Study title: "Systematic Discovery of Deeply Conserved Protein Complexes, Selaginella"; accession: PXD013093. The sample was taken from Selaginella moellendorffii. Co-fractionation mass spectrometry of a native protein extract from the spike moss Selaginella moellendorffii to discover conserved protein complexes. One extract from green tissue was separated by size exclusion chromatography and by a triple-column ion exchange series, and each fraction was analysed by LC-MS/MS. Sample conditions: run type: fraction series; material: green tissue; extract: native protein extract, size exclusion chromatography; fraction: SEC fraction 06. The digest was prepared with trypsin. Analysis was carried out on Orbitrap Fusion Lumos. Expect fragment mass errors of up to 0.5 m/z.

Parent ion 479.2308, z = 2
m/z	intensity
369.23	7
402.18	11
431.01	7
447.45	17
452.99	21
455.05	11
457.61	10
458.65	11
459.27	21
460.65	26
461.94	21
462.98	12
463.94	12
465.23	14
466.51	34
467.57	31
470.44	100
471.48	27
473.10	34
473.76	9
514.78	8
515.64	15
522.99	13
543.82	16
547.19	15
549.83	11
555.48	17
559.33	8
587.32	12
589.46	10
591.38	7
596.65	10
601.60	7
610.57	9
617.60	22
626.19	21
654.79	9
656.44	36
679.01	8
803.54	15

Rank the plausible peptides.
GPFTGEGHR - very high

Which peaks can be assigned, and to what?
y3 = 369.23 | y5 = 555.48 | y6 = 656.44 | y7 = 803.54 | b6 = 589.46 | precursor-H2O 2+ = 470.44

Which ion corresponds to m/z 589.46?
m/z 589.46 is b6: the first 6 residues (GPFTGE), charge 1+.

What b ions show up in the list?
b6.

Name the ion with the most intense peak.
The identity of the m/z 470.44 peak is precursor-H2O 2+: the whole peptide after loss of water.

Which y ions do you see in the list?
y3, y5, y6 and y7.